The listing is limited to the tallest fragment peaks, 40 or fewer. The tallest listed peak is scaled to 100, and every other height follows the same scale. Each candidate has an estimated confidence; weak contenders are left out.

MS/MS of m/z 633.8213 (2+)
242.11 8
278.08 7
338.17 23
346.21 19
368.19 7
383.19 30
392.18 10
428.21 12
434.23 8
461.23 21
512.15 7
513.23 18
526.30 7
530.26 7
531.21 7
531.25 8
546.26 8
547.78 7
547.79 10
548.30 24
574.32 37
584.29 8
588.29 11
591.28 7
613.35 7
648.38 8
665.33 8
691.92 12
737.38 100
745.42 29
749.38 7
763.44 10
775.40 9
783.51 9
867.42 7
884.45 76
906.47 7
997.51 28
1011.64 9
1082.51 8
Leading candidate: (cam)-DPLFYLDAQK (confidence 0.90)
Mods: carbamidomethylation on the N-terminus | Calculated mass: 1265.6292 Da | Explained intensity: 54% | Source protein: Long-chain fatty acid transport protein 4 (SLC27A4, Q6P1M0) | Position in protein: 613-622 | Neutral mass: 1265.628 Da | Residues whose order the peaks leave open: A8-K10
Interpreted peaks:
y3: 346.21
b3: 383.19
internal YLD: 392.18
y4: 461.23
b4: 530.26
y9^2: 547.79
y5: 574.32
y6: 737.38
internal PLFYLD: 749.38
y7-17: 867.42
y7: 884.45
y8: 997.51

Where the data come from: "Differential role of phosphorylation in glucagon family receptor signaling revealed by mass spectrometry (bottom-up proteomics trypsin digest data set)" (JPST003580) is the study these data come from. The sample is from Homo sapiens. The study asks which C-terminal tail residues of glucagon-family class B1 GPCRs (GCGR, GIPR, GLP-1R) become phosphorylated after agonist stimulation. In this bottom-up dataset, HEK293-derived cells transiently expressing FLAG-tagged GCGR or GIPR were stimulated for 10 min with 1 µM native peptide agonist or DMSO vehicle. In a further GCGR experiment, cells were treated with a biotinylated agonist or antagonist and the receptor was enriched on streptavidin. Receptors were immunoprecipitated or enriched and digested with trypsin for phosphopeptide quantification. The digesting enzyme was trypsin.